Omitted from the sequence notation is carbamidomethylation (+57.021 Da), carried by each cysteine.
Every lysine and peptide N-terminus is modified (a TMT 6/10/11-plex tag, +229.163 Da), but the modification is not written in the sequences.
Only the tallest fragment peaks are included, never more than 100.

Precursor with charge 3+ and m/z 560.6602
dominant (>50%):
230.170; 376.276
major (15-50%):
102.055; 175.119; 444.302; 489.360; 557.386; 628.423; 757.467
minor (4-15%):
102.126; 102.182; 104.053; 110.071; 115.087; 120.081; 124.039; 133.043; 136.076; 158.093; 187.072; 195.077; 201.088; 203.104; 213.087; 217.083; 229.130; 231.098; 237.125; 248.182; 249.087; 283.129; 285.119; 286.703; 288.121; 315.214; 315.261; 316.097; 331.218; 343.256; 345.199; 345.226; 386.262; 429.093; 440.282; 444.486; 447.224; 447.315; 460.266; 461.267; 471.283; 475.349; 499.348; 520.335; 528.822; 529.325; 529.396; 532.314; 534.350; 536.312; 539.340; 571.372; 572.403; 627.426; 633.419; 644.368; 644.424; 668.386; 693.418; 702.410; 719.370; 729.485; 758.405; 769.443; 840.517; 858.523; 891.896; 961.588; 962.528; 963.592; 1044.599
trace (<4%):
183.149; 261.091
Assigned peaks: 102.055 = imm E, 104.053 = imm M, 230.170 = tag ion, 288.121 = int(TEG), 331.218 = b1+, 376.276 = y1+, 444.302 = b2+, 489.360 = y2+, 529.396 = a3+, 557.386 = b3+, 628.423 = b4+, 693.418 = y4+, 757.467 = b5+
Possible identities:
  TILAETEGM(ox)LK (secure)
Elemental formula: C68[13C]8H132N14[15N]2O23S
Backbone bonds with an ion: 8 of 10
Source protein: Ribosome-binding protein 1 (Rrbp1, F1M853)
Species: Rattus norvegicus

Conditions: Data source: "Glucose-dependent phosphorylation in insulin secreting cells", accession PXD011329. This sample is of Rattus norvegicus origin. Sample details: strain: INS-1E; material: cell lysate; medium: Krebs-Ringer bicarbonate HEPES buffer; multiplexed conditions: high glucose 16.7 mM and low glucose 2.5 mM at 5, 30 and 60 min. For digestion, trypsin was used. Acquisition was done on LTQ Orbitrap Elite.